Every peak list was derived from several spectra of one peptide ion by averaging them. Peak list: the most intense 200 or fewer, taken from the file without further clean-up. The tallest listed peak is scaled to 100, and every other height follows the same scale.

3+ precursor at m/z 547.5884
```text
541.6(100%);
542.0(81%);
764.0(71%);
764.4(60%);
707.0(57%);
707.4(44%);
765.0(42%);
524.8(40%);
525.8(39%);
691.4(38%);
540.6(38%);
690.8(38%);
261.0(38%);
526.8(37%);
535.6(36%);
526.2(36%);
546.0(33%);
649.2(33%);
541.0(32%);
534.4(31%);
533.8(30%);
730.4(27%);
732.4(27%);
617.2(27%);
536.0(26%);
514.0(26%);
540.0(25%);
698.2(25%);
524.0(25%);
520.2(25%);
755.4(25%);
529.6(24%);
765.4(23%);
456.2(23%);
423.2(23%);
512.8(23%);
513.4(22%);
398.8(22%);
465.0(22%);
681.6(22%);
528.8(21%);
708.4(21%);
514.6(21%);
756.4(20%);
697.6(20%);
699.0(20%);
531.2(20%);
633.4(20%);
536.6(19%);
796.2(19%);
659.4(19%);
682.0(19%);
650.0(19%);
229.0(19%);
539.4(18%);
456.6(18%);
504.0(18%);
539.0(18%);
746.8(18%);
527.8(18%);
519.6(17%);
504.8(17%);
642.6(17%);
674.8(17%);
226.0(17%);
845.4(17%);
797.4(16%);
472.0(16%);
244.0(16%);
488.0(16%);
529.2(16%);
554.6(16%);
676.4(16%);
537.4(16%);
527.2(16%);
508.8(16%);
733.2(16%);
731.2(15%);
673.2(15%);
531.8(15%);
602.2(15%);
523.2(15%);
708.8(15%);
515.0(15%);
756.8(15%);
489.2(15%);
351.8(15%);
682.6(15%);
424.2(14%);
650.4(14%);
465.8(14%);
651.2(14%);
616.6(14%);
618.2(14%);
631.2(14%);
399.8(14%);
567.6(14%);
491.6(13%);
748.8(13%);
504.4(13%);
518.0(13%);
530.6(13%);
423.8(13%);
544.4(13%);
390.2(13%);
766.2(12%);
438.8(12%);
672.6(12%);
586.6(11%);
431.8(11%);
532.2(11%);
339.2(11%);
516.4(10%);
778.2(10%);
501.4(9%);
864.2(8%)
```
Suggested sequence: IDKLM(ox)LDM(ox)DGTDNK, probability 99%
Monoisotopic mass: 1639.7433 Da; Intensity explained: 23%
Peak annotations: 261.0 (y2+); 534.4 (y5+); 649.2 (y6+); 796.2 (y7+); 398.8 (y7++); 456.2 (y8++); 512.8 (y9++); 707.0 (y12++); 764.4 (y13++); 229.0 (b2+); 617.2 (b5+); 730.4 (b6+); 845.4 (b7+); 423.2 (b7++); 633.4 (b11++); 690.8 (b12++); 541.6 (precursor-H2O+++); 618.2 (b5+ isotope)

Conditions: Biological source: Danio rerio. Fragmentation technique: CID. Expect fragment mass errors of up to 0.5 m/z.